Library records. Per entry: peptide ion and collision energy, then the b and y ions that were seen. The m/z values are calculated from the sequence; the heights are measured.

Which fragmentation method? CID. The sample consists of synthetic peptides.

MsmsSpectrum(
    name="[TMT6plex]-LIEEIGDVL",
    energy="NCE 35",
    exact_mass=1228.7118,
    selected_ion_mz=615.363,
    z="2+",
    ms2=[(231.1703, 7.1, "y2"), (403.2187, 7.1, "y4"), (456.3383, 7.1, "b2"), (516.3028, 14.3, "y5"), (585.3809, 14.3, "b3"), (714.4235, 14.3, "b4"), (827.5076, 21.4, "b5"), (999.5560, 100.0, "b7")]
)

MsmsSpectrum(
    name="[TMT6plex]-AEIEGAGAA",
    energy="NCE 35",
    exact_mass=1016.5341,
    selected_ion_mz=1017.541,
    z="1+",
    ms2=[(301.2073, 3.0, "b1"), (430.2499, 39.0, "b2"), (543.3340, 31.0, "b3"), (672.3766, 71.0, "b4"), (729.3980, 50.0, "b5"), (800.4351, 80.0, "b6"), (857.4566, 72.0, "b7"), (928.4937, 100.0, "b8")]
)

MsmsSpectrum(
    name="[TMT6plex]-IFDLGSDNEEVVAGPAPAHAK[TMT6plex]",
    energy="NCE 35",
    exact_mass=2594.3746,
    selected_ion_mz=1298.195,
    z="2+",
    ms2=[(376.2757, 2.0, "y1"), (447.3128, 7.0, "y2"), (490.3227, 5.0, "b2"), (584.3718, 12.0, "y3"), (605.3496, 39.0, "b3"), (655.4089, 3.0, "y4"), (718.4337, 12.0, "b4"), (752.4617, 39.0, "y5"), (775.4551, 8.0, "b5"), (809.9412, 1.0, "y14^2"), (823.4988, 4.0, "y6"), (862.4872, 3.0, "b6"), (920.5515, 24.0, "y7"), (939.4814, 1.0, "y17^2"), (977.5141, 100.0, "b7"), (996.0234, 10.0, "y18^2"), (1048.6101, 40.0, "y9"), (1053.5369, 1.0, "y19^2"), (1075.0417, 4.0, "b19^2"), (1091.5570, 4.0, "b8"), (1110.5603, 4.0, "b20^2"), (1127.0710, 4.0, "y20^2"), (1147.6785, 24.0, "y10"), (1220.5996, 19.0, "b9"), (1246.7469, 15.0, "y11"), (1349.6422, 17.0, "b10"), (1375.7896, 6.0, "y12"), (1448.7107, 23.0, "b11"), (1504.8322, 4.0, "y13"), (1547.7791, 32.0, "b12"), (1618.8162, 59.0, "b13"), (1675.8376, 12.0, "b14"), (1733.9020, 3.0, "y15"), (1772.8904, 1.0, "b15"), (1820.9340, 2.0, "y16"), (1843.9275, 10.0, "b16"), (1877.9554, 7.0, "y17"), (1991.0396, 17.0, "y18")]
)

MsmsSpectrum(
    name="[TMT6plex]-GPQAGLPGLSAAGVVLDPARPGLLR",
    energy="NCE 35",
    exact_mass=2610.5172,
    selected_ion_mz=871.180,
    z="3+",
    ms2=[(440.2798, 100.0, "y8^2"), (497.7932, 1.0, "y9^2"), (512.3030, 3.0, "b3"), (555.3613, 13.0, "y5"), (583.3401, 3.0, "b4"), (640.3616, 6.0, "b5"), (653.4037, 4.0, "y12^2"), (681.9144, 1.0, "y13^2"), (717.4330, 1.0, "y14^2"), (753.4457, 24.0, "b6"), (782.4995, 1.0, "y7"), (796.4676, 1.0, "y16^2"), (850.4984, 8.0, "b7"), (853.0096, 4.0, "y17^2"), (879.5523, 10.0, "y8"), (907.5199, 2.0, "b8"), (930.0467, 12.0, "y19^2"), (986.5887, 1.0, "y20^2"), (994.5792, 1.0, "y9"), (1015.0995, 9.0, "y21^2"), (1020.6039, 3.0, "b9"), (1029.0889, 9.0, "b20^2"), (1050.6180, 6.0, "y22^2"), (1107.6633, 2.0, "y10"), (1163.1737, 13.0, "y24^2"), (1178.6731, 2.0, "b11"), (1206.7317, 1.0, "y11"), (1219.2101, 10.0, "b24^2"), (1249.7102, 2.0, "b12"), (1306.7317, 1.0, "b13"), (1405.8000, 2.0, "b14"), (1504.8685, 1.0, "b15"), (1732.9795, 36.0, "b17")]
)

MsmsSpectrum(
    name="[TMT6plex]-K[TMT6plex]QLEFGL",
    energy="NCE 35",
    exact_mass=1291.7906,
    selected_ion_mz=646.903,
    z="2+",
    ms2=[(336.1918, 2.0, "y3"), (465.2344, 32.0, "y4"), (479.3103, 100.0, "b4^2"), (552.8445, 49.0, "b5^2"), (581.3552, 67.0, "b6^2"), (587.4281, 10.0, "b1"), (715.4867, 5.0, "b2"), (828.5707, 5.0, "b3"), (957.6133, 11.0, "b4")]
)

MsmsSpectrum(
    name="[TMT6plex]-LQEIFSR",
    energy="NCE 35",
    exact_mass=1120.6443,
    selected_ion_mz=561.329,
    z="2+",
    ms2=[(175.1190, 12.0, "y1"), (262.1510, 4.0, "y2"), (343.2543, 32.0, "b1"), (409.2194, 7.0, "y3"), (471.3128, 23.0, "b2"), (522.3035, 84.0, "y4"), (600.3555, 100.0, "b3"), (651.3461, 14.0, "y5"), (713.4395, 69.0, "b4"), (779.4046, 49.0, "y6"), (860.5079, 49.0, "b5"), (947.5400, 37.0, "b6")]
)

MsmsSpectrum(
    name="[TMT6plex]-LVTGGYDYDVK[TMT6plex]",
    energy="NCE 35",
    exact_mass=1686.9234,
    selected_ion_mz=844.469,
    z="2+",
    ms2=[(343.2543, 25.0, "b1"), (376.2757, 22.0, "y1"), (442.3227, 2.0, "b2"), (475.3441, 100.0, "y2"), (516.2660, 2.0, "y6^2"), (543.3704, 16.0, "b3"), (544.7767, 2.0, "y7^2"), (573.2875, 1.0, "y8^2"), (600.3918, 9.0, "b4"), (657.4133, 9.0, "b5"), (753.4344, 61.0, "y4"), (820.4766, 9.0, "b6"), (935.5035, 68.0, "b7"), (1031.5247, 6.0, "y6"), (1088.5461, 10.0, "y7"), (1098.5669, 6.0, "b8"), (1145.5676, 25.0, "y8"), (1213.5939, 92.0, "b9"), (1246.6154, 38.0, "y9"), (1312.6622, 14.0, "b10"), (1345.6837, 27.0, "y10")]
)

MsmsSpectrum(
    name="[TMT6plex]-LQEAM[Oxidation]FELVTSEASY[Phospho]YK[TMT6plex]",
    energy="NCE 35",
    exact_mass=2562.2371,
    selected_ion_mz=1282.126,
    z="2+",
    ms2=[(376.2757, 22.0, "y1"), (471.3128, 15.0, "b2"), (539.3391, 21.0, "y2"), (600.3555, 29.0, "b3"), (671.3926, 27.0, "b4"), (735.3600, 2.0, "y10^2"), (782.3687, 14.0, "y3"), (799.8813, 4.0, "y11^2"), (818.4280, 18.0, "b5"), (869.4008, 36.0, "y4"), (873.4155, 5.0, "y12^2"), (940.4379, 62.0, "y5"), (946.9332, 7.0, "y13^2"), (965.4964, 22.0, "b6"), (982.4517, 6.0, "y14^2"), (1046.9730, 13.0, "y15^2"), (1069.4805, 15.0, "y6"), (1094.5389, 47.0, "b7"), (1111.0023, 4.0, "y16^2"), (1156.5125, 60.0, "y7"), (1207.6230, 81.0, "b8"), (1257.5602, 100.0, "y8"), (1306.6914, 74.0, "b9"), (1356.6285, 38.0, "y9"), (1407.7391, 29.0, "b10"), (1469.7126, 38.0, "y10"), (1494.7711, 8.0, "b11"), (1598.7552, 9.0, "y11"), (1623.8137, 16.0, "b12"), (1694.8508, 12.0, "b13"), (1745.8236, 23.0, "y12"), (1781.8829, 9.0, "b14"), (1892.8590, 8.0, "y13"), (1963.8961, 13.0, "y14")]
)

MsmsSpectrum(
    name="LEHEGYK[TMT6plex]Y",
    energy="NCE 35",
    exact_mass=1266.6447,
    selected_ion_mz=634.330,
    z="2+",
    ms2=[(380.1928, 8.0, "b3"), (509.2354, 18.0, "b4"), (513.2663, 100.0, "y6^2"), (539.3391, 17.0, "y2"), (543.7927, 69.0, "b7^2"), (566.2569, 5.0, "b5"), (577.7876, 5.0, "y7^2"), (702.4024, 8.0, "y3"), (729.3203, 8.0, "b6"), (759.4238, 34.0, "y4"), (888.4664, 18.0, "y5"), (1025.5254, 3.0, "y6")]
)

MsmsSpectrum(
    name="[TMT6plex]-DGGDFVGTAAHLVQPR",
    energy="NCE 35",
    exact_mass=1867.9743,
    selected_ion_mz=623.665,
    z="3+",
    ms2=[(272.1717, 19.0, "y2"), (345.1971, 3.0, "b1"), (375.2245, 35.0, "y6^2"), (400.2303, 22.0, "y3"), (402.2186, 1.0, "b2"), (410.7430, 36.0, "y7^2"), (446.2616, 8.0, "y8^2"), (459.2401, 2.0, "b3"), (496.7854, 9.0, "y9^2"), (499.2987, 80.0, "y4"), (574.2670, 42.0, "b4"), (574.8304, 6.0, "y11^2"), (612.3828, 73.0, "y5"), (629.3067, 42.0, "b11^2"), (648.3646, 19.0, "y12^2"), (685.8488, 66.0, "b12^2"), (705.8781, 3.0, "y13^2"), (721.3354, 69.0, "b5"), (734.3888, 2.0, "y14^2"), (735.3829, 41.0, "b13^2"), (749.4417, 100.0, "y6"), (762.8995, 7.0, "y15^2"), (799.4122, 45.0, "b14^2"), (820.4039, 93.0, "b6"), (847.9386, 5.0, "b15^2"), (877.4253, 22.0, "b7"), (891.5159, 18.0, "y8"), (978.4730, 8.0, "b8"), (992.5636, 6.0, "y9"), (1049.5851, 27.0, "y10"), (1120.5472, 43.0, "b10")]
)

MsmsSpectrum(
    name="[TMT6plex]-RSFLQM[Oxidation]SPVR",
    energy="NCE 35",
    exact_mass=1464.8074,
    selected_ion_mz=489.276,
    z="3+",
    ms2=[(175.1190, 25.0, "y1"), (458.2722, 50.0, "y4"), (473.3033, 25.0, "b2"), (646.3552, 100.0, "b9^2")]
)

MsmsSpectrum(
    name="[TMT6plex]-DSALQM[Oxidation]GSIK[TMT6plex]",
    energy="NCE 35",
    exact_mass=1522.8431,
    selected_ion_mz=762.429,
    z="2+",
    ms2=[(345.1971, 50.0, "b1"), (376.2757, 50.0, "y1"), (503.2663, 50.0, "b3"), (616.3503, 50.0, "b4"), (633.4133, 50.0, "y4"), (744.4089, 100.0, "b5"), (1148.5819, 25.0, "b9"), (1179.6605, 25.0, "y9")]
)

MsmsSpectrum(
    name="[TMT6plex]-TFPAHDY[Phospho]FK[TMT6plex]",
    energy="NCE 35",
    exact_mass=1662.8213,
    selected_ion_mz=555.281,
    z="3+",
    ms2=[(331.2179, 9.0, "b1"), (376.2757, 39.0, "y1"), (383.6906, 2.0, "y3^2"), (392.2212, 26.0, "b5^2"), (441.2040, 25.0, "y4^2"), (449.7346, 73.0, "b6^2"), (478.2863, 27.0, "b2"), (509.7335, 54.0, "y5^2"), (523.3442, 68.0, "y2"), (545.2520, 7.0, "y6^2"), (571.2495, 40.0, "b7^2"), (575.3391, 2.0, "b3"), (593.7784, 29.0, "y7^2"), (644.7837, 13.0, "b8^2"), (646.3762, 100.0, "b4"), (667.3126, 4.0, "y8^2"), (766.3738, 36.0, "y3"), (783.4351, 21.0, "b5"), (881.4008, 54.0, "y4"), (898.4620, 1.0, "b6"), (1018.4597, 1.0, "y5"), (1089.4968, 1.0, "y6")]
)

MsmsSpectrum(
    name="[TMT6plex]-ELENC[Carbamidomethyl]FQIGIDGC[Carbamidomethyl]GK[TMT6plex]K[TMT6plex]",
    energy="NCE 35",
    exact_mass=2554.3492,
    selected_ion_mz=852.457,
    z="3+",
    ms2=[(359.2128, 6.0, "b1"), (367.2704, 3.0, "y2^2"), (376.2757, 9.0, "y1"), (395.7812, 3.0, "y3^2"), (472.2969, 6.0, "b2"), (475.7965, 3.0, "y4^2"), (504.3073, 100.0, "y5^2"), (561.8207, 5.0, "y6^2"), (601.3395, 12.0, "b3"), (618.3627, 2.0, "y7^2"), (646.8735, 10.0, "y8^2"), (703.4155, 7.0, "y9^2"), (715.3824, 6.0, "b4"), (733.5336, 4.0, "y2"), (767.4448, 5.0, "y10^2"), (790.5551, 8.0, "y3"), (840.9790, 7.0, "y11^2"), (875.4130, 15.0, "b5"), (920.9943, 6.0, "y12^2"), (950.5858, 3.0, "y4"), (978.0158, 11.0, "y13^2"), (1007.6072, 12.0, "y5"), (1022.4814, 6.0, "b6"), (1042.5371, 8.0, "y14^2"), (1090.5476, 10.0, "b15^2"), (1099.0791, 14.0, "y15^2"), (1122.6342, 11.0, "y6"), (1150.5400, 10.0, "b7"), (1235.7183, 3.0, "y7"), (1263.6241, 9.0, "b8"), (1292.7396, 12.0, "y8"), (1320.6455, 4.0, "b9"), (1405.8237, 4.0, "y9"), (1433.7296, 3.0, "b10"), (1533.8823, 2.0, "y10"), (1548.7566, 29.0, "b11")]
)